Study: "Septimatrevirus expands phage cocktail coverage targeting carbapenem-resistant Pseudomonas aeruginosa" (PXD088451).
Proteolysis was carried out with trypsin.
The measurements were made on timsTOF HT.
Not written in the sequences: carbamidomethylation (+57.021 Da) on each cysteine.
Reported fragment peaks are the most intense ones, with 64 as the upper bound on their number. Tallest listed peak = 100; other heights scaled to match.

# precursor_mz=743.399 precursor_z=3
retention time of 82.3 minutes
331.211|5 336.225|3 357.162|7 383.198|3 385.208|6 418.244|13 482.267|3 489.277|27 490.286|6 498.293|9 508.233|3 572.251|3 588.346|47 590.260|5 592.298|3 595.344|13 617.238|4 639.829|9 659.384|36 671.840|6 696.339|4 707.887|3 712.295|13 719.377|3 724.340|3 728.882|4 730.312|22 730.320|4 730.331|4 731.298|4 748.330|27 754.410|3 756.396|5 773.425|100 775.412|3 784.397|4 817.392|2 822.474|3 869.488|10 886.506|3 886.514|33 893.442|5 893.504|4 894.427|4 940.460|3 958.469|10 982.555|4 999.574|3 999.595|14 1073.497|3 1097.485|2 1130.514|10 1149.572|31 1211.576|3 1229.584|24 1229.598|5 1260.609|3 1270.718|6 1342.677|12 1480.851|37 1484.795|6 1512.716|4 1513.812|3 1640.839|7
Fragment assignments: {"y3 +VGR": 331.211, "y4 +S": 418.244, "y5 +A": 489.277, "y6 +V": 588.346, "y7 +A": 659.384, "y8 +N": 773.425, "y9 +I": 886.514, "y10 +L": 999.595, "y13 +DGV": 1270.718, "y15 +PI": 1480.851, "b5": 590.260, "b7 +GT": 748.330, "b9 +PI": 958.469, "b10 +D": 1073.497, "b11 +G": 1130.514, "b12 +V": 1229.584, "b13 +L": 1342.677, "b16 +INA": 1640.839, "y8-NH3": 756.396, "y9-NH3": 869.488, "y10-NH3": 982.555, "b3-H2O": 357.162, "b5-H2O": 572.251, "b7-H2O": 730.320, "b7-NH3": 731.298, "b9-H2O": 940.460, "b12-H2O": 1211.576, "int. IDGV": 385.208, "int. PIDGVL": 595.344}
Possible peptides:
1. ITCTNGTPIDGVLINAVASVGR (prob. 99%)
Modified residues: only the fixed ones | Chemical formula: C94H162N28O32S | Theoretical neutral mass: 2227.1631 Da | Intensity explained: 71% | Cleavages seen: 13 of 21 | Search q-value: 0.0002 | Protein: Tail fiber protein (A0A6M4B9N9) | Neutral mass: 2227.175 Da